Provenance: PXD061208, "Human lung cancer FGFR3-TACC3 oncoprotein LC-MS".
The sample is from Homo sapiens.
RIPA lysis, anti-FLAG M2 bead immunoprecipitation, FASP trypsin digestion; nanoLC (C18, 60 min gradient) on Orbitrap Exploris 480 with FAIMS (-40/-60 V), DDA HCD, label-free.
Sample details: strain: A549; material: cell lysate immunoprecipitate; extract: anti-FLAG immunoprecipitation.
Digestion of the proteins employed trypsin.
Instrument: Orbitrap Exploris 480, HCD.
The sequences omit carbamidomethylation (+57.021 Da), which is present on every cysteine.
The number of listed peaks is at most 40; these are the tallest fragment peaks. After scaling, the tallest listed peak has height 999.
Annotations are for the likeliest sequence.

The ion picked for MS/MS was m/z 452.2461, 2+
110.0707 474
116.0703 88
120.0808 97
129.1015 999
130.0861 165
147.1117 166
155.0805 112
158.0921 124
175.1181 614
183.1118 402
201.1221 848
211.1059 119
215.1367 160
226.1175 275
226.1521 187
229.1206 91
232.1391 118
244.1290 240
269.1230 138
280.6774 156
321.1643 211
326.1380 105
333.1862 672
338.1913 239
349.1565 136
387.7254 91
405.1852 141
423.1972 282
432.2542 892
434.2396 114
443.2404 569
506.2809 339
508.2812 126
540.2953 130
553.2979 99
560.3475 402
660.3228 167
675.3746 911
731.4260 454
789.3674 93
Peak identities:
y1 175.1181
y2 232.1391
y3 333.1862
y4 432.2542
y5 560.3475
y5++ 280.6774
y6 675.3746
y6++ 338.1913
y7++ 387.7254
y1-NH3 158.0921
b2-H2O 211.1059
b5-H2O 553.2979
a2 201.1221
precursor-H2O++ 443.2404
int(DK) 244.1290
Top hit: EVDKVTGR (near certain)
Mods: none
Backbone bonds with an ion: 7 of 7
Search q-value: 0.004
Organism: Homo sapiens
Order not shown by the fragments: none